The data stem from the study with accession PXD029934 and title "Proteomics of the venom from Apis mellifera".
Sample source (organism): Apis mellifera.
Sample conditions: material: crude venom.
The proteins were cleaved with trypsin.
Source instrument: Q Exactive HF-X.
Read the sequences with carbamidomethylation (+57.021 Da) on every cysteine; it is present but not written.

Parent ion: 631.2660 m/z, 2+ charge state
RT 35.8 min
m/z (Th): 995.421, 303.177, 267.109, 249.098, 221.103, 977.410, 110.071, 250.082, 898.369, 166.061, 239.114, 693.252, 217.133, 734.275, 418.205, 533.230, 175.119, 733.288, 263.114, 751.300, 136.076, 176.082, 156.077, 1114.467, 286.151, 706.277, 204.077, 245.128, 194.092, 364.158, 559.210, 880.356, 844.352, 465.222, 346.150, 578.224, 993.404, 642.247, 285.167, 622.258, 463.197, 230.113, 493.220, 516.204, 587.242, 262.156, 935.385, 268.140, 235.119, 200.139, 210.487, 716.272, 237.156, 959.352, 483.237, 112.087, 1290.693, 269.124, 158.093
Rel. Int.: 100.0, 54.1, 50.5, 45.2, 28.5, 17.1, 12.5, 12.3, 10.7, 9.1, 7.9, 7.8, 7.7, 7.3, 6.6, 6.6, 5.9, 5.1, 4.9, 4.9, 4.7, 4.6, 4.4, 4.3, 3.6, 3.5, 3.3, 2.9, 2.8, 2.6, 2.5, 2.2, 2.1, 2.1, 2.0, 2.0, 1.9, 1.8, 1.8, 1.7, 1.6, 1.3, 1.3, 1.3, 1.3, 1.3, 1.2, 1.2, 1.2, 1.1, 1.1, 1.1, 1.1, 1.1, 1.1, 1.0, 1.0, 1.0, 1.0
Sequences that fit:
1. EHPFW(+31.99)DDQR 0.90
Modified residues: dioxidation on W5
Elemental formula: C55H72N16O19
Precursor error: +1.2 ppm
Explained intensity: 79%
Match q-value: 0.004
Marked peaks: 175.119 (y1) | 303.177 (y2) | 418.205 (y3) | 533.230 (y4) | 751.300 (y5) | 898.369 (y6) | 995.421 (y7) | 267.109 (b2) | 364.158 (b3) | 959.352 (b7) | 158.093 (y1-NH3) | 285.167 (y2-H2O) | 286.151 (y2-NH3) | 516.204 (y4-NH3) | 733.288 (y5-H2O) | 734.275 (y5-NH3) | 880.356 (y6-H2O) | 977.410 (y7-H2O) | 1114.467 (y8-H2O) | 249.098 (b2-H2O) | 346.150 (b3-H2O) | 493.220 (b4-H2O) | 239.114 (a2) | 622.258 (prec-H2O++) | 217.133 (int PF-CO) | 235.119 (int HP) | 245.128 (int PF) | 463.197 (int PFW(+31.99)) | 578.224 (int PFW(+31.99)D) | 693.252 (int PFW(+31.99)DD) | 110.071 (imm. H) | 112.087 (imm. R-NH3)